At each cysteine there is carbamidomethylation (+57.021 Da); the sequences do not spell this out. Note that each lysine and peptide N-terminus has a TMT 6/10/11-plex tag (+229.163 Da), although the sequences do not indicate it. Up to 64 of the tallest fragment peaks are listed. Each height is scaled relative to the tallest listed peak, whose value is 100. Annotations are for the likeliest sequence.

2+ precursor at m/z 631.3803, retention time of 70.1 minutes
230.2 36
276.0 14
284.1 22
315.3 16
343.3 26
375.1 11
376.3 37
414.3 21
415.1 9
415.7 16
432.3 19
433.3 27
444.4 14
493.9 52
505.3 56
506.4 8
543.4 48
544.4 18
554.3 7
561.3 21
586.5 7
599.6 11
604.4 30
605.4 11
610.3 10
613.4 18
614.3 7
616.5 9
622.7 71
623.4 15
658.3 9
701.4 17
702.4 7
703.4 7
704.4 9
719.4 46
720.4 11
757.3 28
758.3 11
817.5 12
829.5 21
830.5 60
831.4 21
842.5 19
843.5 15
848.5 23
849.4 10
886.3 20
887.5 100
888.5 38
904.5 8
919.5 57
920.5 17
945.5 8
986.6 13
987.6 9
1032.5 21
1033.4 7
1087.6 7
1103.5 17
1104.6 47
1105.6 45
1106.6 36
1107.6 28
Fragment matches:
- 315.3: a1
- 343.3: b1
- 376.3: y1
- 414.3: b2
- 433.3: y2
- 543.4: b3
- 544.4: b3 isotope
- 561.3: y3
- 622.7: p-H2O^2+
- 701.4: b5
- 719.4: y5
- 720.4: y5 isotope
- 829.5: b6
- 848.5: y6
- 849.4: y6 isotope
- 886.3: b7
- 919.5: y7
- 920.5: y7 isotope
Candidate sequences: {"LAESAQGK": "99%"}
PTMs: only the fixed ones
Elemental formula: C49[13C]8H98N12[15N]2O17
Calculated monoisotopic mass: 1260.7443 Da
Intensity explained: 34%
Backbone bonds with an ion: 6 of 7
From protein: Serpin B10 (SERPINB10, P48595)
Residues: 19-26
Protein's organism: Homo sapiens
Measured neutral mass: 1260.746 Da
Order taken from the database: S4-A5

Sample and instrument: In terms of species, the sample is from Homo sapiens. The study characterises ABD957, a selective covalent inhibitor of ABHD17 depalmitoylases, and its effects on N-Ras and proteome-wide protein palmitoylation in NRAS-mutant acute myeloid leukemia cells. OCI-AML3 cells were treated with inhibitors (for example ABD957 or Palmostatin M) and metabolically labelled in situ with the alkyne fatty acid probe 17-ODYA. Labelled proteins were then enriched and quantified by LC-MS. Sample details: strain: OCI-AML3; material: cells. The proteins underwent trypsin digestion. Precursor fragmentation: CID. Fragment m/z values are accurate only to about 0.5.